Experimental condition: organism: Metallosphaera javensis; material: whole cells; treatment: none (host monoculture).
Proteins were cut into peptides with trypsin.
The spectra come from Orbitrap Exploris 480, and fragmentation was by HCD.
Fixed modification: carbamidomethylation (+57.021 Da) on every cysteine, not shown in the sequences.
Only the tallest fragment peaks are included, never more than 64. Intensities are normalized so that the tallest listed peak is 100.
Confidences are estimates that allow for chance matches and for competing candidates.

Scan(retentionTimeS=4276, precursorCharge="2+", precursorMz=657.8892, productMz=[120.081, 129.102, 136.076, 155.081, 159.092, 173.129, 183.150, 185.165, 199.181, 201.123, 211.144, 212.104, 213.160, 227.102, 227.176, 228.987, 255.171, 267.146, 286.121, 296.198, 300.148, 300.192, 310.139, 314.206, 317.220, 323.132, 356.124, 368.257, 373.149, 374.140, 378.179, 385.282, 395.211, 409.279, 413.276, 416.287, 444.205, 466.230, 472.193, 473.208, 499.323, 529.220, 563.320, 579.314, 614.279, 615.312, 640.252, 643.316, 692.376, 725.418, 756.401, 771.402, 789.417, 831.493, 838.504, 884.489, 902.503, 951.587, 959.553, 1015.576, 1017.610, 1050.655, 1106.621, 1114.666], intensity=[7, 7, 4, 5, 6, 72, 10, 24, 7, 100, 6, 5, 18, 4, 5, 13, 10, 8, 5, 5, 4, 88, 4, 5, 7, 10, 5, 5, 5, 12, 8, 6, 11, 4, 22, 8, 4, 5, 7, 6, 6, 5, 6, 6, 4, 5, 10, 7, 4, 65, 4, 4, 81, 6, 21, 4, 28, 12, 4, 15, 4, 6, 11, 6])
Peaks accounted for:
| m/z | ion |
|---|---|
| 129.102 | y1-H2O+ |
| 173.129 | a2+ |
| 183.150 | internal LP-CO |
| 185.165 | internal LV-CO |
| 199.181 | internal IL-CO |
| 201.123 | b2+ |
| 211.144 | internal LP |
| 213.160 | internal LV |
| 227.102 | internal PE |
| 227.176 | internal IL |
| 300.192 | b3+ |
| 317.220 | y3+ |
| 356.124 | internal PEM(+15.99)-H2O |
| 374.140 | internal PEM(+15.99) |
| 385.282 | a4+ |
| 395.211 | y7++ |
| 413.276 | b4+ |
| 416.287 | y4+ |
| 473.208 | internal PEM(+15.99)V |
| 499.323 | y5-CH4SO+ |
| 563.320 | y5+ |
| 643.316 | internal PEM(+15.99)VGL |
| 725.418 | y7-CH4SO+ |
| 771.402 | y7-H2O+ |
| 789.417 | y7+ |
| 838.504 | y8-CH4SO+ |
| 884.489 | y8-H2O+ |
| 902.503 | y8+ |
| 951.587 | y9-CH4SO+ |
| 1015.576 | y9+ |
| 1050.655 | y10-CH4SO+ |
| 1114.666 | y10+ |
Leading candidate: SLVILPEM(+15.99)VGLK
Match confidence: confident, 99%
Modified residues: oxidation on M8; Theoretical neutral mass: 1313.7629 Da; Matched intensity: 78%; Bond coverage: 7 of 11; Precursor neutral mass: 1313.764 Da